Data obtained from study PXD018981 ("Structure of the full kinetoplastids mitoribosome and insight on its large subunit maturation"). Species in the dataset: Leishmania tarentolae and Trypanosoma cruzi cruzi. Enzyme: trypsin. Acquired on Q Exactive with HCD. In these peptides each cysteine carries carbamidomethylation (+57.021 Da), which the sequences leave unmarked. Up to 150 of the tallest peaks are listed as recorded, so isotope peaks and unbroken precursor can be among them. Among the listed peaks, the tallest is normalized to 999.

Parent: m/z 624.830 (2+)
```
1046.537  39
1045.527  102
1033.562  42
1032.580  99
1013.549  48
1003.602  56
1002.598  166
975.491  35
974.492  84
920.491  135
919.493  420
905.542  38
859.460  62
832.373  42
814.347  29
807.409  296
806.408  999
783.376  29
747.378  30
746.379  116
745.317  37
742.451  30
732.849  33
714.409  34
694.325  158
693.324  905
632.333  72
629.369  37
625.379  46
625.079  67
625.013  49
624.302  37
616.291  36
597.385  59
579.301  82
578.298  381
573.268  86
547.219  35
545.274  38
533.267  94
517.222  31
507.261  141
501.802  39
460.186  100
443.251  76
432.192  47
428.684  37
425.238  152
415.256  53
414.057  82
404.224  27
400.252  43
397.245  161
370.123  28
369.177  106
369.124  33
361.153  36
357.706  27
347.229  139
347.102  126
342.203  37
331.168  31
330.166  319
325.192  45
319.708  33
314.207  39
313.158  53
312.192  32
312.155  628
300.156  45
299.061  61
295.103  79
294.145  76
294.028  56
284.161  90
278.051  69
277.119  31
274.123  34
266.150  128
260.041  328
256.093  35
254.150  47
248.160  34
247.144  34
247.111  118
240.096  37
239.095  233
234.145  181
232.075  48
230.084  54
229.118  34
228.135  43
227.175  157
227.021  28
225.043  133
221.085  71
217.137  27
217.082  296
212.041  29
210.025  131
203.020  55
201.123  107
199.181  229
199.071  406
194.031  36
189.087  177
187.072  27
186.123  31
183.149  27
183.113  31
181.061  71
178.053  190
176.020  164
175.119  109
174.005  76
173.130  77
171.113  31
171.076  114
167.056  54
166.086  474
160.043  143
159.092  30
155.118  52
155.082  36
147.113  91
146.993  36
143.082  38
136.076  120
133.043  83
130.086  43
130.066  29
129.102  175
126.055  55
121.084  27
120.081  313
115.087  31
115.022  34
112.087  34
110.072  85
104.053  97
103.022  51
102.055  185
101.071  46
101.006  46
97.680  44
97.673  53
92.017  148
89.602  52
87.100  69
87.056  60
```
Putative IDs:
- ESLLLDACLSK	99%
Modifications: only the fixed ones
Formula: C53H93N13O19S
Cleavages seen: 9 of 10
Measured neutral mass: 1247.645 Da
Peaks accounted for: 147.11 y1 | 234.15 y2 | 347.23 y3 | 507.26 y4 | 578.30 y5 | 693.32 y6 | 806.41 y7 | 919.49 y8 | 1032.58 y9 | 217.08 b2 | 330.17 b3 | 443.25 b4 | 129.10 y1-18 | 130.09 y1-17 | 199.07 b2-18 | 312.16 b3-18 | 425.24 b4-18 | 102.06 a1 | 189.09 a2 | 415.26 a4 | 173.13 int SL-28 | 183.11 int SL-18 | 187.07 int DA | 199.18 int LL-28 | 201.12 int SL | 227.18 int LL | 229.12 int LD | 232.08 int AC | 274.12 int CL | 300.16 int LDA | 314.21 int SLL | 342.20 int LLD | 347.10 int DAC | 361.15 int CLS | 432.19 int ACLS | 460.19 int LDAC | 133.04 immonium C(cam) | 313.16 b3-18 isotope | 331.17 b3 isotope | 579.30 y5 isotope | 694.33 y6 isotope | 807.41 y7 isotope | 920.49 y8 isotope